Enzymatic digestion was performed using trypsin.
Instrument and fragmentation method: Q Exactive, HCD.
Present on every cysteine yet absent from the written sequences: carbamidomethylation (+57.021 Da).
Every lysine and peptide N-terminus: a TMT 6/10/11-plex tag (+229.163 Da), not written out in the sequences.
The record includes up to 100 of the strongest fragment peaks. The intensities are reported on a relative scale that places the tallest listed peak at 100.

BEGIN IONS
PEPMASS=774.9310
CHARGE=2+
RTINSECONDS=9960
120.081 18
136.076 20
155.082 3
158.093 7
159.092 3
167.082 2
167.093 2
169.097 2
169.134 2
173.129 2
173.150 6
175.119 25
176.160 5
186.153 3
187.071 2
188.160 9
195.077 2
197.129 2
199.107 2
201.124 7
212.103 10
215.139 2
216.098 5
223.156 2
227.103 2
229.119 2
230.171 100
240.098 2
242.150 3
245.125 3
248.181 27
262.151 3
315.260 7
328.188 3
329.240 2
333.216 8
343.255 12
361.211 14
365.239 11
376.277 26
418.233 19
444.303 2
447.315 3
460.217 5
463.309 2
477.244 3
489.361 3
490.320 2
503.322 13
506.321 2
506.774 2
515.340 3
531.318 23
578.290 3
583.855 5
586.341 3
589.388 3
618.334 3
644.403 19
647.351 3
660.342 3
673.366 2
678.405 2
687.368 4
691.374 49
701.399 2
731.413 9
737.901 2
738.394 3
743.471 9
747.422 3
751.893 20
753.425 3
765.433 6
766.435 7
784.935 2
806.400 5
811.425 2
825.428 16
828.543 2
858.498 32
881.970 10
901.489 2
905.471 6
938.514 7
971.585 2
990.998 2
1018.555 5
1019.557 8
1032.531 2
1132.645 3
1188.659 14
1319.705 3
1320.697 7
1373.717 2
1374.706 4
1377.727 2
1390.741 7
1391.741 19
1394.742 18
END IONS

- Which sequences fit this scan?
  * MGLLVDLTNTSR: 99%

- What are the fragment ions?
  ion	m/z
y1-17	158.093
y1	175.119
cleaved tag	230.171
y2-17	245.125
y2	262.151
int. LVD	328.188
a1	333.216
b1	361.211
b2	418.233
y4-17	460.217
y4	477.244
a3	503.322
b3	531.318
y5	578.290
b4	644.403
y6-18	673.366
y6	691.374
b5	743.471
y7	806.400
b6	858.498
y8	905.471
b7	971.585
y9	1018.555
y11	1188.659

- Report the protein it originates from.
  mRNA-capping enzyme (RNGTT, O60942), residues 61 to 72.